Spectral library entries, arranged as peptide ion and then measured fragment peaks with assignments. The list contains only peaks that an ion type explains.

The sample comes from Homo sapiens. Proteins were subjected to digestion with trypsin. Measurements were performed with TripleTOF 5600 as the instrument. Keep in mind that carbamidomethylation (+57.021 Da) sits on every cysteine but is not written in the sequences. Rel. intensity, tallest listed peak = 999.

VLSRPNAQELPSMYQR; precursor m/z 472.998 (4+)
* 86.099 -> 293 imm(L/I)
* 102.055 -> 93 imm(E)
* 175.119 -> 87 y1
* 185.168 -> 293 a2
* 213.165 -> 166 b2
* 382.183 -> 79 y6-H2O(2+)
* 391.190 -> 432 y6(2+)
* 433.752 -> 211 b8(2+)
* 449.216 -> 66 y3-NH3
* 456.286 -> 101 b4
* 466.238 -> 420 y3
* 468.500 -> 67 precursor-H2O(4+)
* 489.266 -> 96 b9-H2O(2+)
* 498.273 -> 488 b9(2+)
* 554.816 -> 126 b10(2+)
* 597.286 -> 339 y4
* 666.314 -> 106 y5-H2O
* 684.323 -> 680 y5
* 738.425 -> 141 b7
* 763.349 -> 194 y6-H2O
* 781.372 -> 999 y6
* 866.502 -> 265 b8
* 995.513 -> 133 b9
* 1108.636 -> 79 b10
Certainty: 99%